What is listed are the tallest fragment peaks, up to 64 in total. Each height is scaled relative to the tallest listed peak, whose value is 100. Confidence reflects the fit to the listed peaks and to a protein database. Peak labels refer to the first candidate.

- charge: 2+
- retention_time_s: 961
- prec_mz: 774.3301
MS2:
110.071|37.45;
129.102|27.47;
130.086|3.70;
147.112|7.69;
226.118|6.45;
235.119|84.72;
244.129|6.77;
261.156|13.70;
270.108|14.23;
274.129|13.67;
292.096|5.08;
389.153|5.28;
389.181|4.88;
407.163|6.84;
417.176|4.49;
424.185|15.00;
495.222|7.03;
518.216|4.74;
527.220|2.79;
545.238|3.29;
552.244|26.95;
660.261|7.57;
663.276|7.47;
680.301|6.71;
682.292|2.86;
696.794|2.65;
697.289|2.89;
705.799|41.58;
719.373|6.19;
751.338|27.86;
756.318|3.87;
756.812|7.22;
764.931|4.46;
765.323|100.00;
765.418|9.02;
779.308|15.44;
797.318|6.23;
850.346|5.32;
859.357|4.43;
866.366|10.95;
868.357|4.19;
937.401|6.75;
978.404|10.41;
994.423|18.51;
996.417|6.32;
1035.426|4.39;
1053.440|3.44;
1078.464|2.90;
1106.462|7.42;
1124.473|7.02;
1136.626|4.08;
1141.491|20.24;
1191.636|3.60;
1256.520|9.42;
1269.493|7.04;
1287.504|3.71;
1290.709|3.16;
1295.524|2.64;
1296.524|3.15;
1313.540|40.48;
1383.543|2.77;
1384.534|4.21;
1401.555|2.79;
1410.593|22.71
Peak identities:
110.071: imm. H
129.102: y1-H2O
130.086: y1-NH3
147.112: y1
235.119: b2
244.129: y2-NH3
261.156: y2
270.108: PGD internal
274.129: b3-H2O
292.096: GAM[Dioxidation] internal
389.153: b4-H2O
407.163: b4
417.176: PGDF internal
424.185: y3
495.222: y4
518.216: b11-H2O++
527.220: b11++
545.238: PGDFGA internal
552.244: y5
663.276: y6-NH3
680.301: y6
682.292: b7
696.794: y14-H2O++
697.289: y14-NH3++
705.799: y14++
751.338: y7
765.323: precursor-H2O++
779.308: b8-H2O
797.318: b8
850.346: b9-H2O
866.366: y8
868.357: b9
937.401: y9
978.404: b10-H2O
994.423: y10
996.417: b10
1035.426: b11-H2O
1053.440: b11
1106.462: b12-H2O
1124.473: b12
1141.491: y11
1256.520: y12
1269.493: b13-H2O
1287.504: b13
1295.524: y13-H2O
1296.524: y13-NH3
1313.540: y13
1383.543: b14-H2O
1401.555: b14
1410.593: y14
ID: HPGDFGADAQGAM[Dioxidation]NK (fairly high, 90%)
Theoretical neutral mass: 1546.6471 Da
Precursor mass error: -0.9 ppm
Explained intensity: 91%
Bond coverage: 14 of 14
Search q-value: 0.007
Protein match: Myoglobin (MB, P02144)
Neutral mass: 1546.646 Da

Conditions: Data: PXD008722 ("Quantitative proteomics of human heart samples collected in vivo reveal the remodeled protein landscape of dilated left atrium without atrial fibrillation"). This sample is of Homo sapiens origin. Conditions of this sample: material: right atrium biopsy; clinical group: mitral valve regurgitation; fraction: 2. Cleavage enzyme: trypsin. The measurements used Q Exactive as the mass spectrometer and HCD for fragmentation.